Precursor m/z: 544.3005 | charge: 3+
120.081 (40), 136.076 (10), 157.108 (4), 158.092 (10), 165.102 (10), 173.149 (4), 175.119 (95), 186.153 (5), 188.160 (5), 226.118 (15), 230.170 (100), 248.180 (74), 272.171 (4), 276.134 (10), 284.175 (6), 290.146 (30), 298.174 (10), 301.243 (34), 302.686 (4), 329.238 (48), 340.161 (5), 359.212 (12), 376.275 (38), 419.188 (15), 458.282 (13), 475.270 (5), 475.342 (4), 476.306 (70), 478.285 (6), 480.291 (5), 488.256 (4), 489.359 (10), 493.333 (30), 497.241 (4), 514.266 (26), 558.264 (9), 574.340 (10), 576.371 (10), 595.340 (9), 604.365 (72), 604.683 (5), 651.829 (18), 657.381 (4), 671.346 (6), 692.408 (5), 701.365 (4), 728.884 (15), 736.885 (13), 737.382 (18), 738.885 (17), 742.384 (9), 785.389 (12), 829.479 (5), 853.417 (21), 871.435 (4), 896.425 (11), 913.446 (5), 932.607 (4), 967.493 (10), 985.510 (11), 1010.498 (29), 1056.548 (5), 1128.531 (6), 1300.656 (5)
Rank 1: [+229.1629]-VFQPQNLREDR
Estimated probability: 99%
Modified residues: a TMT 6/10/11-plex tag on the N-terminus | Intensity explained: 61% | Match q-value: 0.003 | Protein match: Probable proline--tRNA ligase, mitochondrial (PARS2, Q7L3T8) | Precursor neutral mass: 1629.880 Da | Residues whose order the peaks leave open: P4-Q5, N6-R8
Peak assignments: immonium F = 120.081 | y_1-H2O = 157.108 | y_1-NH3 = 158.092 | y_1 = 175.119 | int(QP) = 226.118 | tag ion = 230.170 | int(FQ) = 276.134 | y_2 = 290.146 | a_1 = 301.243 | b_1 = 329.238 | int(PQN) = 340.161 | y_3 = 419.188 | b_2 = 476.306 | y_8++ = 514.266 | y_4-NH3 = 558.264 | a_3 = 576.371 | b_3 = 604.365 | y_10++ = 651.829 | y_5-NH3 = 671.346 | b_10++ = 728.884 | y_6-NH3 = 785.389 | b_5 = 829.479 | y_7-NH3 = 913.446 | y_8-NH3 = 1010.498

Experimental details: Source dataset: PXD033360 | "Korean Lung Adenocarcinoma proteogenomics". Species sampled: Homo sapiens. Proteogenomic study of lung adenocarcinoma in never-smokers lacking EGFR and ALK alterations, integrating genome, transcriptome and TMT-based proteome and phosphoproteome of tumors and adjacent normal tissue. Tumors were classified into proliferation, immune, angiogenesis and metabolism subgroups with distinct outcomes. Each run is one high-pH fraction of a TMT 10-plex set mixing several patients' samples. The sample: material: lung tissue; clinical group: never-smoker lung adenocarcinoma without EGFR or ALK alteration; extract: tryptic peptides, high-pH reversed-phase fraction, global proteome; fraction: 23. Digestion of the proteins employed trypsin. Data were collected with HCD fragmentation on Q Exactive.